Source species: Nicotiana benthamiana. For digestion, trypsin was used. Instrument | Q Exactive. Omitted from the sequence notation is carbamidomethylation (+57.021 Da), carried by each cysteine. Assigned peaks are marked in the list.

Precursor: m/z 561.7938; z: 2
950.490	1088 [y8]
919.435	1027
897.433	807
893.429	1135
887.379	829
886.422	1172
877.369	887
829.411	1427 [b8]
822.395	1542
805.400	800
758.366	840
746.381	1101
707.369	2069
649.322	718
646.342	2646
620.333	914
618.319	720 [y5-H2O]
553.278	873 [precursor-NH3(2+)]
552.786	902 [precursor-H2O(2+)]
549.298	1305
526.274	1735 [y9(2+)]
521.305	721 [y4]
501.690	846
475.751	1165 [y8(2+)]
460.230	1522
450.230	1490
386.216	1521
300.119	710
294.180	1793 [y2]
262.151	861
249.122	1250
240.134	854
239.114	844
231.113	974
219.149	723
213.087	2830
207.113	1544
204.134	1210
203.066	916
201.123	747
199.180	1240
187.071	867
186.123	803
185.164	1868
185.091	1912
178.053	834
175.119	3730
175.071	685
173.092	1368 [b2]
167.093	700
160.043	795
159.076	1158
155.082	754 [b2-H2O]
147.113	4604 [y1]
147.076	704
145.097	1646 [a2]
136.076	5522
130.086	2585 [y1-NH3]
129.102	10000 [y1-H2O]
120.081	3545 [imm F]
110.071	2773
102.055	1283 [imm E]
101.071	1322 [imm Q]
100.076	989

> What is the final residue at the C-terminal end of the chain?
Lysine, i.e. K.

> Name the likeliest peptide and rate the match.
ATGEKDVQFK
Probability: 0.99

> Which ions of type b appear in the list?
b2 and b8.

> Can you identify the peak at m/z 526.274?
Ion: y9(2+). m/z: 526.274. Corresponds to the last 9 residues (TGEKDVQFK), charge 2+.